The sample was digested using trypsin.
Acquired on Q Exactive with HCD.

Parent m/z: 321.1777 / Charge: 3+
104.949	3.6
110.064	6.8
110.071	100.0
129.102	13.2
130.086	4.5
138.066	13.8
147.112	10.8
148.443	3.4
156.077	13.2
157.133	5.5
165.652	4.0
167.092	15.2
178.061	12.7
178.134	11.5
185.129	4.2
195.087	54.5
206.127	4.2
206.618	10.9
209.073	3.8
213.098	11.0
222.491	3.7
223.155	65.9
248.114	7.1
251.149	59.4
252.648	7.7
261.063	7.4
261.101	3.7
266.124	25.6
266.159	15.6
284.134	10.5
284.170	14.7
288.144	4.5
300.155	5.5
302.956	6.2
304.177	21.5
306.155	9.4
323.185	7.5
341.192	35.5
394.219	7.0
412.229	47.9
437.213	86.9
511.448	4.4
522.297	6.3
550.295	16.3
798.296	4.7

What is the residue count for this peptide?
9 amino acid residues.

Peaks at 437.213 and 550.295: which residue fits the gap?
Observed difference: 113.082. Matching residue: leucine or isoleucine (L/I). Residue mass: 113.084.

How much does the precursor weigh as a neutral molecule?
Mass (neutral) 960.511 Da, computed as (m/z − 1.00728) × 3.

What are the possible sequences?
HIADLAGHK, 0.99

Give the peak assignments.
147.11,y(1)
284.17,y(2)
341.19,y(3)
412.23,y(4)
206.62,y(4) 2+
251.15,b(2)
437.21,b(4)
550.30,b(5)
129.10,y(1)-H2O
130.09,y(1)-NH3
266.16,y(2)-H2O
394.22,y(4)-H2O
304.18,b(3)-H2O
223.16,a(2)
157.13,internal IA-CO
167.09,internal GH-CO
185.13,internal IA
195.09,internal GH
266.12,internal AGH
300.16,internal IAD
110.07,imm. H

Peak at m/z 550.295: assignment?
m/z 550.295: b(5), the first 5 residues (HIADL), charge 1+.

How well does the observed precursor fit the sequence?
Since the calculated m/z is 321.1786, the error works out to -3.0 ppm.

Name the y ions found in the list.
y1, y2, y3 and y4.

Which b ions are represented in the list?
b2, b4 and b5.